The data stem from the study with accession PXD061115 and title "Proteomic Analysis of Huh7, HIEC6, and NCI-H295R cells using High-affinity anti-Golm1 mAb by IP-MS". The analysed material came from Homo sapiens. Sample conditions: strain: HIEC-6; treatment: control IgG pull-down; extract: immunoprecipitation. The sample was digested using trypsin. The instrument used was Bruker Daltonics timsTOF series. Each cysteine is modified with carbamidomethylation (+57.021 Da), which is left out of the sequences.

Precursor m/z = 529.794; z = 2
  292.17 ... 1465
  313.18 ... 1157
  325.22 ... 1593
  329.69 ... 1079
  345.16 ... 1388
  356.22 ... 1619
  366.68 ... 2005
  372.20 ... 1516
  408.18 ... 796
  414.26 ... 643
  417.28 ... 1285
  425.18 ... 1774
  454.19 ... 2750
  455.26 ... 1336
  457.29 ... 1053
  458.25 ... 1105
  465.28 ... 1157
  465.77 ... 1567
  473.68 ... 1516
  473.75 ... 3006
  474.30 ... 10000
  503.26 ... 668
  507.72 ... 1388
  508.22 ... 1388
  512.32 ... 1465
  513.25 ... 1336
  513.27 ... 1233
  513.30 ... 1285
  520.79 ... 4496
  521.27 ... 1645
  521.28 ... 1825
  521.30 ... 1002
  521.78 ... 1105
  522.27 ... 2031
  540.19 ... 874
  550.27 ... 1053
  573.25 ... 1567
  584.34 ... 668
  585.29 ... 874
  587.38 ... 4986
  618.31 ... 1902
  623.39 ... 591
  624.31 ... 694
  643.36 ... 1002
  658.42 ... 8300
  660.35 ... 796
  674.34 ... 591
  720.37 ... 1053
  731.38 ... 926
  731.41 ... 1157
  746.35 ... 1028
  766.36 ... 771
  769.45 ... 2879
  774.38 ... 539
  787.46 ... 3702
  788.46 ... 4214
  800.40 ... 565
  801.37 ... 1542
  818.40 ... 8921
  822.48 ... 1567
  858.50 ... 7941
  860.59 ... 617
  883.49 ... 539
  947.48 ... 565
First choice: EAAEALGAAKK
Posterior probability: 0.99
Elemental formula: C45H79N13O16
Calculated monoisotopic mass: 1057.5768 Da
Cleavages seen: 7 of 10
Protein: Alkaline phosphatase, placental type (ALPP, P05187)
Protein positions: 37-47
Protein's organism: Homo sapiens
Neutral mass: 1057.573 Da
Order taken from the database: A8-K11
Fragment assignments: 417.28 -> y4; 454.19 -> b5-H2O; 465.28 -> y10²⁺; 474.30 -> y5; 520.79 -> p-H2O²⁺; 521.28 -> p-NH3²⁺; 585.29 -> b6; 587.38 -> y6; 658.42 -> y7; 766.36 -> b9-H2O; 769.45 -> y8-H2O; 787.46 -> y8; 858.50 -> y9